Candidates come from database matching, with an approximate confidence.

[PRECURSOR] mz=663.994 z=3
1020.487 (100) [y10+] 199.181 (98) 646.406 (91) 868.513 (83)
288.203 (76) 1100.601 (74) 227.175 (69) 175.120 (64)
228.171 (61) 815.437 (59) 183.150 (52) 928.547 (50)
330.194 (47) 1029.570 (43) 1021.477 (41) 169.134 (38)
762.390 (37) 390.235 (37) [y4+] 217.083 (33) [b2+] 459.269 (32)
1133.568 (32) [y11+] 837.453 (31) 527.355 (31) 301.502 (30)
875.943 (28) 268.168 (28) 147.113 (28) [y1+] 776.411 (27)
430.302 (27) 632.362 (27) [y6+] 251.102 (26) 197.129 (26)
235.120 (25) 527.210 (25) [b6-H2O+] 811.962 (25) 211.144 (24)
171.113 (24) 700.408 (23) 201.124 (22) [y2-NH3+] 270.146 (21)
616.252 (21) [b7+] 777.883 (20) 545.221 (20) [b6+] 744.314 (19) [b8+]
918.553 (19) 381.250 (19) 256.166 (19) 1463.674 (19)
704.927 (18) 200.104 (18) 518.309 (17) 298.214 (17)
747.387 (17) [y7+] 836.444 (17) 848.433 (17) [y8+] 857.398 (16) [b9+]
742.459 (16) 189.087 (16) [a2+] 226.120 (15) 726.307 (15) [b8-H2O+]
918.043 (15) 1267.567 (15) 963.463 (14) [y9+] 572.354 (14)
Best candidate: TDGEAAAQLLGDTDLETAAK
P(correct): 99%
Modifications: none
Monoisotopic mass: 1988.9538 Da
Share of listed intensity explained: 22%
Measured neutral mass: 1988.960 Da

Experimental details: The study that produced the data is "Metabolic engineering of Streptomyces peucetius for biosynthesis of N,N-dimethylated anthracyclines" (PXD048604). The sample was obtained from Streptomyces peucetius subsp. caesius. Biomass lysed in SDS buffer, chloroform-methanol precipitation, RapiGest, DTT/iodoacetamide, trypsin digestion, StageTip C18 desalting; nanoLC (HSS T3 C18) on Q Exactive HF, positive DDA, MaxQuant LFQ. For digestion, trypsin was used. These are HCD spectra acquired on Q Exactive HF.